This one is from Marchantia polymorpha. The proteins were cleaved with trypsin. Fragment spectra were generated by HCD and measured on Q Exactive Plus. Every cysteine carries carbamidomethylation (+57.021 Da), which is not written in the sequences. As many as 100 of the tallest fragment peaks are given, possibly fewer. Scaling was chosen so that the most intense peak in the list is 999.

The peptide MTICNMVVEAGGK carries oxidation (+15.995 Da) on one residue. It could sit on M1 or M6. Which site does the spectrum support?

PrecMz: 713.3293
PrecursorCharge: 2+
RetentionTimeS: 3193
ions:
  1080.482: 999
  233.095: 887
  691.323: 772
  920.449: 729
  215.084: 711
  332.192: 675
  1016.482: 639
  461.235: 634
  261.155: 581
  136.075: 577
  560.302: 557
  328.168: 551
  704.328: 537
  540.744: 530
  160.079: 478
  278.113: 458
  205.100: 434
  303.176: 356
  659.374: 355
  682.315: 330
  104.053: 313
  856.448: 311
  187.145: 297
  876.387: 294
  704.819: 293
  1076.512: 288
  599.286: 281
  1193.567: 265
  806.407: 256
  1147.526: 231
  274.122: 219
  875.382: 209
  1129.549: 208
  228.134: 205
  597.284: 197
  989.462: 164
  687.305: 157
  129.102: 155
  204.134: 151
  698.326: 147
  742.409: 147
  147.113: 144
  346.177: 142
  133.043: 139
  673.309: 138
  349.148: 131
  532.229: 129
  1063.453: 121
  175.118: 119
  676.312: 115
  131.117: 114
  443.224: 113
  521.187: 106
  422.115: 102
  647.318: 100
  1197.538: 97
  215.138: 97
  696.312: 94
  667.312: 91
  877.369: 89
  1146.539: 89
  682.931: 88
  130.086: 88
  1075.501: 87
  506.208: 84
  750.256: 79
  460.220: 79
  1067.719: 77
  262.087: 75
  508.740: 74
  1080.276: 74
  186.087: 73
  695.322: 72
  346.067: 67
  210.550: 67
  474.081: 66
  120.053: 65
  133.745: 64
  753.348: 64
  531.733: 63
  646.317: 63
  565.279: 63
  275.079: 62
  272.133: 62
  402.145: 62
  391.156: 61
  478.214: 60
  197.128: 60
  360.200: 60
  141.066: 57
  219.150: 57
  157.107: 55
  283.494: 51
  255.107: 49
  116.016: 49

ion(s): b2 at 233.095, y9 at 920.449 and y10 at 1080.482 | fits: M6 | does not fit: M1. So it is M6: MTICNM(+15.99)VVEAGGK.

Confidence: 99%
Ions assigned: y10 at 1080.482, b2 at 233.095, y9 at 920.449, b2-H2O at 215.084, y4 at 332.192, y10-CH4SO at 1016.482, y5 at 461.235, y3 at 261.155, y6 at 560.302, b3-H2O at 328.168, p-H2O++ at 704.328, y10++ at 540.744, a2 at 205.100, y7 at 659.374, imm. M at 104.053, y9-CH4SO at 856.448, internal TI-CO at 187.145, p-NH3++ at 704.819, y11 at 1193.567, y8 at 806.407, internal IC at 274.122, y11++ at 597.284, y1-H2O at 129.102, y2 at 204.134, y8-CH4SO at 742.409, y1 at 147.113, b3 at 346.177, imm. C(cam) at 133.043, y10-NH3++ at 532.229, y10-NH3 at 1063.453, y5-H2O at 443.224, internal CNM(+15.99)V at 521.187, internal CNM(+15.99) at 422.115, internal TI at 215.138, y1-NH3 at 130.086, b4 at 506.208, b6-NH3 at 750.256, internal NM(+15.99)VV at 460.220, internal NM(+15.99) at 262.087, internal AGG at 186.087, y10-H2O++ at 531.733, internal CN at 275.079, a4 at 478.214, internal TI-H2O at 197.128